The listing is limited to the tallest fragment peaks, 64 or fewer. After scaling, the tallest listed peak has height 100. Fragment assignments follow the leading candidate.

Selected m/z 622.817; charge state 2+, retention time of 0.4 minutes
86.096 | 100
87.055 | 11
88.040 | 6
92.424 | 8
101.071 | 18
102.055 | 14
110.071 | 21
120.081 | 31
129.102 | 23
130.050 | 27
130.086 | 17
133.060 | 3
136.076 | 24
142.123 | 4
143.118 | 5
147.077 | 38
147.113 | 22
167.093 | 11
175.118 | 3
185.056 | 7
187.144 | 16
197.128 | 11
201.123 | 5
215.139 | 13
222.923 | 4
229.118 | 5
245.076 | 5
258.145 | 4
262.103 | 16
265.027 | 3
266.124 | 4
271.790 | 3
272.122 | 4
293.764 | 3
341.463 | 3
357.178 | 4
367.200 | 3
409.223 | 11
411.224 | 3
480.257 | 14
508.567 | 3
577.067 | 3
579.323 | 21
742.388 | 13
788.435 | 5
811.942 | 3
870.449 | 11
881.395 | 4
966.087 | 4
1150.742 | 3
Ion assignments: 147.077 y1 +Q; 262.103 y2 +D; 215.139 b2 +TL; 409.223 b3 +H[Carbamidomethyl]; 480.257 b4 +A; 579.323 b5 +V; 742.388 b6 +Y; 870.449 b7 +Q; 130.050 y1-NH3; 245.076 y2-NH3; 357.178 y3-H2O; 197.128 b2-H2O; 187.144 a2; 201.123 internal LD-CO; 229.118 internal LD; 266.124 internal H[Carbamidomethyl]A; 86.096 imm L/I; 88.040 imm D; 101.071 imm Q; 110.071 imm H; 136.076 imm Y
Candidate peptides:
1. TLH[Carbamidomethyl]AVYQLDQ - 75%
2. [Carbamidomethyl]-TLHAVYQLDQ - 15%
Localization is not certain.
Precursor neutral mass: 1243.619 Da

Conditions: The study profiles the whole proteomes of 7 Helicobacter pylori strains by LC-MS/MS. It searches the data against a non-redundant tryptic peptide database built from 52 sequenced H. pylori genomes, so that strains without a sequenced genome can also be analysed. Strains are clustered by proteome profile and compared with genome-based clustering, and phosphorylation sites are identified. Sample conditions: organism: Helicobacter pylori. The peptides result from digestion with trypsin.